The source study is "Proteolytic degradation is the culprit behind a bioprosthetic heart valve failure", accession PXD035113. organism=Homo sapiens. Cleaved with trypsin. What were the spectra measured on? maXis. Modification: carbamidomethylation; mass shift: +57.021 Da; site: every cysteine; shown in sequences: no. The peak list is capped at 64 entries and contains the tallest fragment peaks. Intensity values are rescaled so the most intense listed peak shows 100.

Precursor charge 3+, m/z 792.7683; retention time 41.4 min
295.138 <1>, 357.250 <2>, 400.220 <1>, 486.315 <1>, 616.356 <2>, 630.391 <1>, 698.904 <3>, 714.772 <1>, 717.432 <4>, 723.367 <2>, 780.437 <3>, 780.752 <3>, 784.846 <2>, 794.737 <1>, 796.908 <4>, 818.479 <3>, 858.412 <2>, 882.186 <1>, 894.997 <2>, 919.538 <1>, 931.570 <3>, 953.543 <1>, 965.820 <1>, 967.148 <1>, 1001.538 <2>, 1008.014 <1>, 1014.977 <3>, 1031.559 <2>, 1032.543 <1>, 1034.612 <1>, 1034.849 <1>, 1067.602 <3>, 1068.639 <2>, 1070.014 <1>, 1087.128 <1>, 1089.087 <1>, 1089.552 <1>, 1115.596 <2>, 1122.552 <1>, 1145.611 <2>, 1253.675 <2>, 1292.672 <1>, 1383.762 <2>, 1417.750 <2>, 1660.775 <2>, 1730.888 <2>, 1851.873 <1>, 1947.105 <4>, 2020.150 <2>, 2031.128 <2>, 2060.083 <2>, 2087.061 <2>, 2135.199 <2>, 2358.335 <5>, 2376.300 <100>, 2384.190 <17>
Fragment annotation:
616.356: y(11)^2+
717.432: y(7)
723.367: b(12)^2+
818.479: y(8)
931.570: y(9)
1032.543: b(9)
1068.639: y(10)
1115.596: b(20)^2+
1145.611: b(10)
2060.083: b(18)
2376.300: p
Likeliest peptide: DKNALQNIILYHLTPGVFIGK and a sodium ion in place of a proton (+21.982 Da), position not fixed by the fragments
Reliability: about even
Competing matches: -